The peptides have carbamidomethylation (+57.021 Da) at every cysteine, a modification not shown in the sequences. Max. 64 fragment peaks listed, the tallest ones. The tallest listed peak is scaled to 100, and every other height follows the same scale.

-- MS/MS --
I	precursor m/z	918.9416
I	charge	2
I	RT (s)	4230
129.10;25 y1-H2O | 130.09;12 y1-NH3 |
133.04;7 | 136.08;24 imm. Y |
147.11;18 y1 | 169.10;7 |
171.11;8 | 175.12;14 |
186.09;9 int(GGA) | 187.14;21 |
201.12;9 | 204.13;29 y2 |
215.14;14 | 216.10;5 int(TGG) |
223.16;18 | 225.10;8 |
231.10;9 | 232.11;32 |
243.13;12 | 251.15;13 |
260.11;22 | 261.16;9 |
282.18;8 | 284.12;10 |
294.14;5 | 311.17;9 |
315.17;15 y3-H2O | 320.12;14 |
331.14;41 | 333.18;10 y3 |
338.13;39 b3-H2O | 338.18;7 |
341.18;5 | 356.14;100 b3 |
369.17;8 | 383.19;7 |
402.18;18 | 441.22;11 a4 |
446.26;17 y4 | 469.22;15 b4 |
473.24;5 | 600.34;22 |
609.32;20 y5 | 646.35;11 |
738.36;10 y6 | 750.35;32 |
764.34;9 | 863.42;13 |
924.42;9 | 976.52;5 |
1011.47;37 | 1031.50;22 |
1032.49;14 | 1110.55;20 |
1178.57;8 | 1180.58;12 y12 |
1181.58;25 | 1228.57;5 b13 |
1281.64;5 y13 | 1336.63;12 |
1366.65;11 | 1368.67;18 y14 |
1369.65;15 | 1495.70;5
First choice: MSHISTGGGASLEYLEGK
ID confidence: near certain
Precursor mass error: -2.0 ppm; Explained intensity: 39%; Cleavages seen: 10 of 17; Observed mass: 1835.869 Da; Order taken from the database: M1-H3, G7-L12

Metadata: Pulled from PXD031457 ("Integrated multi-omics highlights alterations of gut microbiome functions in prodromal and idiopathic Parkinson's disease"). Digestion was done with trypsin. Acquisition was done on Q Exactive HF.